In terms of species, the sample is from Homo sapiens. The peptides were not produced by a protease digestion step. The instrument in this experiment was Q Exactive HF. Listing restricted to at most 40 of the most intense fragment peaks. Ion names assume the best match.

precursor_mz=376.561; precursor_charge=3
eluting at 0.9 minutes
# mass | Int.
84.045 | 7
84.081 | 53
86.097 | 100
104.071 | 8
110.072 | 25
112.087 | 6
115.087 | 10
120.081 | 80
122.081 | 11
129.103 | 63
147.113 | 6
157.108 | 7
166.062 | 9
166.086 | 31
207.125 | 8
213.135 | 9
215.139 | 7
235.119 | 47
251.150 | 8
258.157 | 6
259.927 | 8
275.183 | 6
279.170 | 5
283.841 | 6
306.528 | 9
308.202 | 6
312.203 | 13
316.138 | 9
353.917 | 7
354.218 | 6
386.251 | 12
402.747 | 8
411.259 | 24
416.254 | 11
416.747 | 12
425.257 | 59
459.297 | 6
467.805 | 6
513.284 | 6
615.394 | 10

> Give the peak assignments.
166.09 y(1) +F; 279.17 y(2) +L; 513.28 y(4) +PH; 258.16 b(2) +RT; 386.25 b(3) +K; 615.39 b(5) +TK; 308.20 b(5)++; 425.26 b(7)++ +PH; 416.25 b(7)-H2O++; 416.75 b(7)-NH3++; 207.13 PH-CO internal; 235.12 PH internal; 251.15 HL internal; 84.08 imm. K-NH3; 86.10 imm. L/I; 110.07 imm. H; 112.09 imm. R-NH3; 120.08 imm. F

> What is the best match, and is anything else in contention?
RTKTKPHLF
Confidence: 99%

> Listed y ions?
y1, y2 and y4.